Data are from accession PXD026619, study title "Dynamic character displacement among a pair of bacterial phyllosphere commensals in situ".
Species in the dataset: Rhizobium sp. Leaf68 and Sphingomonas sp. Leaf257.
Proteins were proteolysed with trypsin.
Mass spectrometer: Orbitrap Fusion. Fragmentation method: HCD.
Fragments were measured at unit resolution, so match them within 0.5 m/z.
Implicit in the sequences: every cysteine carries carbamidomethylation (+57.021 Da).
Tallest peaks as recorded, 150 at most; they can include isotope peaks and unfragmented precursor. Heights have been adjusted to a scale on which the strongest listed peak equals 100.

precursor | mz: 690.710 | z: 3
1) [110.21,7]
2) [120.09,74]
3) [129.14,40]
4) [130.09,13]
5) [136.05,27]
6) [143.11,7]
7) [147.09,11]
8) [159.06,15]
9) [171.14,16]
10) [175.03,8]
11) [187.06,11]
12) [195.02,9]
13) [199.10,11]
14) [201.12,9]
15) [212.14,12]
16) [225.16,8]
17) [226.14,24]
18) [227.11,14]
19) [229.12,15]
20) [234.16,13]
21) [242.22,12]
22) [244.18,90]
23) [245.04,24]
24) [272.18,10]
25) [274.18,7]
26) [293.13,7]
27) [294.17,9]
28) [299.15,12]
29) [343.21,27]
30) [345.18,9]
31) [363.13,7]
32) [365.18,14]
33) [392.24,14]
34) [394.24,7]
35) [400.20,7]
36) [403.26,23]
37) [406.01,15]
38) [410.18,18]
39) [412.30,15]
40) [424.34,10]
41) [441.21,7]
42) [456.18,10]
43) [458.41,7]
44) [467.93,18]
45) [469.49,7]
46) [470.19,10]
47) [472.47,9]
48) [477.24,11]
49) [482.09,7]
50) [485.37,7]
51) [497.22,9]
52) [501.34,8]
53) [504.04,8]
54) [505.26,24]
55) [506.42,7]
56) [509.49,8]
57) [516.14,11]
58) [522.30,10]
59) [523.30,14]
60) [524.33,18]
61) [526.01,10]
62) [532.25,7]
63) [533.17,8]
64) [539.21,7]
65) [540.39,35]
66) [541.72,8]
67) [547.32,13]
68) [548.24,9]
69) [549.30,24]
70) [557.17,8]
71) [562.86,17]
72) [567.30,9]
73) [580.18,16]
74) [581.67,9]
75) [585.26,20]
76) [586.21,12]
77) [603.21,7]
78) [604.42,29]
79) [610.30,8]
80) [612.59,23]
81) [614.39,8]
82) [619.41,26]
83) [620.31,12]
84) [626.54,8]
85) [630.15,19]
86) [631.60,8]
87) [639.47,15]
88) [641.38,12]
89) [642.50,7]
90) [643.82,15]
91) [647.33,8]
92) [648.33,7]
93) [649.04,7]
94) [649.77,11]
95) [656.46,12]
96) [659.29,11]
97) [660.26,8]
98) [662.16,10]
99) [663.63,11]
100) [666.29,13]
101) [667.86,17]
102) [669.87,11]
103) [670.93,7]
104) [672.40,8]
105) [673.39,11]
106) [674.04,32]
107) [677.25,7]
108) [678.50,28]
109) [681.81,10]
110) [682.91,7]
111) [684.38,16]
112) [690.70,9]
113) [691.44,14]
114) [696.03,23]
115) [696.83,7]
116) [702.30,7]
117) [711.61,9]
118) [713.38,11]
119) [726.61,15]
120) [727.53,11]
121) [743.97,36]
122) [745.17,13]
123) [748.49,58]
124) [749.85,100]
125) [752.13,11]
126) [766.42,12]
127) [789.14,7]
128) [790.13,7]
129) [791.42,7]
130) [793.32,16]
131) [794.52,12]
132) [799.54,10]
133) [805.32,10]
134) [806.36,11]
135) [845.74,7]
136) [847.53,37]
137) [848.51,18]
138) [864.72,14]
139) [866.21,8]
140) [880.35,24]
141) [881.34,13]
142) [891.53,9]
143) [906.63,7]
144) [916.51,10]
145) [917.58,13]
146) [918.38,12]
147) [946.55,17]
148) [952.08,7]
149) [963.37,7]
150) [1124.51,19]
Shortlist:
  KIGIQPEDGGEVVEYLVPK (0.99)
Chemical formula: C94H152N22O30
Calculated monoisotopic mass: 2069.1045 Da
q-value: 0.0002
Labelled peaks: 129.14 y1-H2O, 136.05 imm(Y), 147.09 y1, 225.16 b2-NH3, 226.14 y2-H2O, 242.22 b2, 244.18 y2, 299.15 b3, 343.21 y3, 394.24 b4-H2O, 412.30 b4, 523.30 b5-NH3, 540.39 b5, 562.86 b11^2, 612.59 b12^2, 619.41 y5, 620.31 y5 13C, 662.16 b13^2, 726.61 b14^2, 748.49 y6, 847.53 y7, 848.51 y7 13C, 864.72 b16^2, 946.55 y8, 1124.51 b11